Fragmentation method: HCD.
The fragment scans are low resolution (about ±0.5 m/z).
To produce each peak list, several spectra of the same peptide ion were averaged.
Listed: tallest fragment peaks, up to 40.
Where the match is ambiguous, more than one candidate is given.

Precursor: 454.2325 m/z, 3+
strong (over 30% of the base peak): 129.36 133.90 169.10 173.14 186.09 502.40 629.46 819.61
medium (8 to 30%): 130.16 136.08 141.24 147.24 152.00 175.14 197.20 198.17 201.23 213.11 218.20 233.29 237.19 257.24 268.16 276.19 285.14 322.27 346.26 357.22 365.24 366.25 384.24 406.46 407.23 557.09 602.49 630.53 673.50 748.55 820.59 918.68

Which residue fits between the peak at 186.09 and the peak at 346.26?
Between the peaks lies a gap of 160.17, matching cysteine (C) with carbamidomethylation, for which the residue mass is 160.03.

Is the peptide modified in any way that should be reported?
Yes. On the peptide: carbamidomethylation on C3.

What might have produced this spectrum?
GQC[+57.0215]PVAFVHFAK
Reliability: 99%

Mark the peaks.
147.24  y1
218.20  y2
365.24  y3
502.40  y4
748.55  y6
819.61  y7
918.68  y8
186.09  b2
346.26  b3
201.23  y2-NH3
169.10  b2-NH3
820.59  y7 iso1